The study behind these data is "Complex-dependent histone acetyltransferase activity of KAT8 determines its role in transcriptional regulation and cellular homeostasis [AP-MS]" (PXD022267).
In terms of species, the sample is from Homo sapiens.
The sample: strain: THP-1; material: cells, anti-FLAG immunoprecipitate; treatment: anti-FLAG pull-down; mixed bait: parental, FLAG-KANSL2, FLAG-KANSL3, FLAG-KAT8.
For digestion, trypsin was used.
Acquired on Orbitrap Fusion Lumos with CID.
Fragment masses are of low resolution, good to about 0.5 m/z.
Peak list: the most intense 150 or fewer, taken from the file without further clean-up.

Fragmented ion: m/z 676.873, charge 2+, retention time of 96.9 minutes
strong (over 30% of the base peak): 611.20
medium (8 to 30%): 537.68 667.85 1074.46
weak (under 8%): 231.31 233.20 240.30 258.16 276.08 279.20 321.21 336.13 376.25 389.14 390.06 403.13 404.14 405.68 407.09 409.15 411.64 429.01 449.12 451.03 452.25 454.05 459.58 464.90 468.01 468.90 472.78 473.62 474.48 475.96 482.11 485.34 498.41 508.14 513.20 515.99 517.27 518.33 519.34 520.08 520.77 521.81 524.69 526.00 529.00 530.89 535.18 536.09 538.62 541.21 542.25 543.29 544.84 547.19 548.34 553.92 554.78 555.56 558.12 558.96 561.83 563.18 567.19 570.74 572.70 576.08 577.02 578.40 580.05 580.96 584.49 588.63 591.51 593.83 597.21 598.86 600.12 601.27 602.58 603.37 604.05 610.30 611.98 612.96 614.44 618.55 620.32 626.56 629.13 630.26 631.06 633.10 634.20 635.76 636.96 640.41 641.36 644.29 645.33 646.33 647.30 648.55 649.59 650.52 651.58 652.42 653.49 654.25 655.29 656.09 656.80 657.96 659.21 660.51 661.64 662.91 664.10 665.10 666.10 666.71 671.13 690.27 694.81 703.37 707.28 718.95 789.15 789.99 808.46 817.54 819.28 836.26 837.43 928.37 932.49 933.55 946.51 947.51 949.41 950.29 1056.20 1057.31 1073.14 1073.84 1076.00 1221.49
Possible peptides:
  [TMTpro]-VLEGNEQFI 99%
Mods: a TMTpro tag on the N-terminus | Chemical formula: C55[13C]7H98N12[15N]2O19 | Explained intensity: 25% | Measured neutral mass: 1351.731 Da | Specificity: one end was not made by the enzyme | Order taken from the database: G4-N5, F8-I9
Fragment assignments: y2 279.20; b1 404.14; b2 517.27; b2 iso1 518.33; b3 646.33; b3 iso1 647.30; precursor-H2O++ 667.85; b5 817.54; y7 836.26; y7 iso1 837.43; b6 946.51; b6 iso1 947.51; y8 949.41; y8 iso1 950.29; b7 1074.46